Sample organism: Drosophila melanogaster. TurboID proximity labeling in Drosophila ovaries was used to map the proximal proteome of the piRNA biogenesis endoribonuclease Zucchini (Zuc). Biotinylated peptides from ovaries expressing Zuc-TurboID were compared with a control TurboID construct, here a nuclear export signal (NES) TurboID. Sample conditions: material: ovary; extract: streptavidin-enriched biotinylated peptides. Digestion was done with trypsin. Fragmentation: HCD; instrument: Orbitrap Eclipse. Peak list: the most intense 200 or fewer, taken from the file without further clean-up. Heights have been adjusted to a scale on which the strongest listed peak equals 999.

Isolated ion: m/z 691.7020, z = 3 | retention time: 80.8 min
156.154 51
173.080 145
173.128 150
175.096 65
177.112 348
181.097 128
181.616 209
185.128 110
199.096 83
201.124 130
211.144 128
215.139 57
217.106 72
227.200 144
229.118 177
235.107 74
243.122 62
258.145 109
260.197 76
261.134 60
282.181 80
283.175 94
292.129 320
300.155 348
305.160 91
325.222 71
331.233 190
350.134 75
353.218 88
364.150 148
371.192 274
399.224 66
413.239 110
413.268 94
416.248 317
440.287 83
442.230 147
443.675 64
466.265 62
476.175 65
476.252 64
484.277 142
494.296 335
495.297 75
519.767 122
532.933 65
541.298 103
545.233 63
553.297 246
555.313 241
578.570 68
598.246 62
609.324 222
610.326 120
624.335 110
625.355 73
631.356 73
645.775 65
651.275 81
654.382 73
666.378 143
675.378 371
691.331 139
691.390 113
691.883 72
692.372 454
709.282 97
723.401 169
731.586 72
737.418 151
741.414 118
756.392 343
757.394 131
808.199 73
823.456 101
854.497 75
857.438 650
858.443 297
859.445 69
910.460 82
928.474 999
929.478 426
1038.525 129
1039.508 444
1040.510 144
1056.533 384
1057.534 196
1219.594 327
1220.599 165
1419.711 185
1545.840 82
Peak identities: 260.197 [y2], 331.233 [y3], 494.296 [y4], 609.324 [y5], 756.392 [y6], 857.438 [y7], 928.474 [y8], 1056.533 [y9], 1219.594 [y10], 1419.711 [y12], 371.192 [b4], 484.277 [b5], 555.313 [b6], 654.382 [b7], 741.414 [b8], 854.497 [b9], 910.460 [y8-H2O], 1038.525 [y9-H2O], 1039.508 [y9-NH3], 519.767 [y9-H2O(2+)], 466.265 [b5-H2O], 723.401 [b8-H2O], 173.128 [int SL-CO], 185.128 [int AL], 201.124 [int SL], 229.118 [int LD], 235.107 [int YA], 258.145 [int AVS], 292.129 [int YQ], 300.155 [int ALD], 350.134 [int DYA], 364.150 [int TFD], 399.224 [int DLAV], 413.239 [int ALDL], 476.252 [int LYQA], 495.297 [y4 13C], 610.326 [y5 13C], 757.394 [y6 13C], 858.443 [y7 13C], 859.445 [y7 13C2], 929.478 [y8 13C], 1040.510 [y9-NH3 13C], 1057.534 [y9 13C], 1220.599 [y10 13C]
First choice: AALDLAVSLYQATFDYAIK [99%]
PTMs: none | Elemental formula: C97H149N21O29 | Intensity explained: 62% | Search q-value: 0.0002 | Protein: Ran GTPase-activating protein (RanGAP, Q9VIW3) | Residues: 514-532 | Protein's organism: Drosophila melanogaster | Precursor neutral mass: 2072.084 Da